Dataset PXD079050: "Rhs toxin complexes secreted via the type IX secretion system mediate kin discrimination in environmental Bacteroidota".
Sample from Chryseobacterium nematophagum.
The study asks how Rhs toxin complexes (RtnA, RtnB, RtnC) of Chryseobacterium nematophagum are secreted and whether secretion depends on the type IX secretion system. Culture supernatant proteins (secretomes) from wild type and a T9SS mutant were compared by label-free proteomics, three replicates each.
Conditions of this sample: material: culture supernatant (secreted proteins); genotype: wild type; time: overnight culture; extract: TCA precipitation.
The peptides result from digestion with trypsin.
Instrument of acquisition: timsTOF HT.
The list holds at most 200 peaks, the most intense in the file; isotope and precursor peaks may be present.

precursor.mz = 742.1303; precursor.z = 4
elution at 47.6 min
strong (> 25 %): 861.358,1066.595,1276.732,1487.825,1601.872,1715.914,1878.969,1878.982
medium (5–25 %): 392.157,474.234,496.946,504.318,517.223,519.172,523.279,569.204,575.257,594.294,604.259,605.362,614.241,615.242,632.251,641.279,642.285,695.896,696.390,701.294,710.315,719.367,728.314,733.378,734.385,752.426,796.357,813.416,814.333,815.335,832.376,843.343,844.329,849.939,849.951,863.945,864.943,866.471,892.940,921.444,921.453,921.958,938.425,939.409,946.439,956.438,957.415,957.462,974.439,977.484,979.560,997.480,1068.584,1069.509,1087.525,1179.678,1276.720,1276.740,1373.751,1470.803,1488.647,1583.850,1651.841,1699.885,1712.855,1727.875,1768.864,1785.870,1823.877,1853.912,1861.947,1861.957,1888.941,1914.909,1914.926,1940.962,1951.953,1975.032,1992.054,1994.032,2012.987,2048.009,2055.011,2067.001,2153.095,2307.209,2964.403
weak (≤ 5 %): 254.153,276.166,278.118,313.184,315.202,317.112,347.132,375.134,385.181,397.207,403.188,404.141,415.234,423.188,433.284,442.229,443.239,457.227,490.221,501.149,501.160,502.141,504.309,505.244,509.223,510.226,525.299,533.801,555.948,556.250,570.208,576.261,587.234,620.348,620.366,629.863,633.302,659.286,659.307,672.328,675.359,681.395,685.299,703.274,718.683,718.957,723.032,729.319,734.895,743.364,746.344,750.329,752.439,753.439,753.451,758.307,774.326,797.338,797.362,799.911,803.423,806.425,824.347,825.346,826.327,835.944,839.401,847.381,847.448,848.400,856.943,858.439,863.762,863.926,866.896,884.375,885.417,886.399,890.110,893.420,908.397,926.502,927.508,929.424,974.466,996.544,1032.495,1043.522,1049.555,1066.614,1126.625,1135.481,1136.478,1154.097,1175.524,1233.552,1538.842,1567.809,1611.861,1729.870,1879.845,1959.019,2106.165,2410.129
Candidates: {"AASIDNSSDLIYNNPNPISLNFTAASKK": "almost certain"}
PTMs: none
Monoisotopic mass: 2964.4829 Da
Mass error: +3.1 ppm
Bonds covered: 18 of 27
Protein match: Uncharacterized protein (D1632_11755, A0A3M7L6F0)
Residues: 39-66
Species: Chryseobacterium nematophagum
Observed mass: 2964.492 Da
Order not fixed by the main ion series: A1-S7, A25-K28
Annotated peaks:
y14	1487.825
y17	1878.969
b9	861.358
y16	1715.914
y10	1066.595
y15	1601.872
y12	1276.720
b10	974.439
b10-H2O	956.438
y17-NH3	1861.947
y8	866.471
b11	1087.525
y18	1992.054
b9-H2O	843.343
y15-H2O	1583.850
y5	504.318
y9	979.560
y14-NH3	1470.803
y13++	695.896
b7-H2O	641.279
int(YNN)	392.157
y6	605.362
b11-H2O	1069.509
b10-NH3	957.415
y18-NH3	1975.032
y13-NH3	1373.751
y11	1179.678
y7	752.426
b9-NH3	844.329
y16-NH3++	849.939
y21	2307.209
b8-H2O	728.314
int(DNS)	317.112
b7	659.286
int(DNSS)	404.141
y18++	996.544
int(IYNN)	505.244
y21++	1154.097
b8	746.344
b8-H2O 13C	729.319
y10++	533.801
y12-H2O++	629.863
b12-NH3	1233.552
y10-NH3	1049.555
y4	433.284